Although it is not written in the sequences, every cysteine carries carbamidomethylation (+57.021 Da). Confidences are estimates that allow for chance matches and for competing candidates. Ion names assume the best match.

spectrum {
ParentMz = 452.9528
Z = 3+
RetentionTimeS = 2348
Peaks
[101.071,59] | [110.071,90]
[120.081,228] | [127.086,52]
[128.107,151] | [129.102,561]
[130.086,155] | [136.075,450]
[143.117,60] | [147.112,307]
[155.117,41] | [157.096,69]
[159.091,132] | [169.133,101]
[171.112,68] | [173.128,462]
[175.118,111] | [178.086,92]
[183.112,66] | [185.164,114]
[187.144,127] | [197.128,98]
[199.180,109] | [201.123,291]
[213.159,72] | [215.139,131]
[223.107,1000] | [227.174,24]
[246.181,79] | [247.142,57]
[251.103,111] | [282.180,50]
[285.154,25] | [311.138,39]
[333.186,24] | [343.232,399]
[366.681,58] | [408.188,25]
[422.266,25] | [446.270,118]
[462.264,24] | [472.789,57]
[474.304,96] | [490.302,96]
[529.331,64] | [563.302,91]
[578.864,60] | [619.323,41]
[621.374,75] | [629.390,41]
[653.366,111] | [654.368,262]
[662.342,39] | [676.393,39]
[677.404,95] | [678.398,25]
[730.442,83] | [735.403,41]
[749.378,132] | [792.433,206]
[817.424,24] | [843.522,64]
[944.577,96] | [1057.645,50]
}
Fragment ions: 147.112 [y(1)], 246.181 [y(2)], 730.442 [y(6)], 843.522 [y(7)], 422.266 [y(7)++], 944.577 [y(8)], 472.789 [y(8)++], 1057.645 [y(9)], 529.331 [y(9)++], 578.864 [y(10)++], 629.390 [y(11)++], 201.123 [b(2)], 129.102 [y(1)-H2O], 130.086 [y(1)-NH3], 183.112 [b(2)-H2O], 282.180 [b(3)-H2O], 173.128 [a(2)], 101.071 [immonium Q]
Assignment: VTVLTLQDKIVK, 99%
Modifications: none | Precursor mass error: -1.6 ppm | Share of listed intensity explained: 32% | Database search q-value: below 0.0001 | Species: Homo sapiens | Residues whose order the peaks leave open: Q7-I10

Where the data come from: Taxon: Homo sapiens. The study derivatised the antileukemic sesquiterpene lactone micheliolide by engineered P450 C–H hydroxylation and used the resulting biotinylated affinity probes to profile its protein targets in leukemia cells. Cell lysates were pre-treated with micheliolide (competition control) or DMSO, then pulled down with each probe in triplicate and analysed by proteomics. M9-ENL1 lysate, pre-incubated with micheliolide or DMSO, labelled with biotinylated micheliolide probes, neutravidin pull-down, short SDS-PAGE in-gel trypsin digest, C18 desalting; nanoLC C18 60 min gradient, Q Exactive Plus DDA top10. Proteolytic enzyme: trypsin. Spectra were recorded on Q Exactive Plus using HCD fragmentation.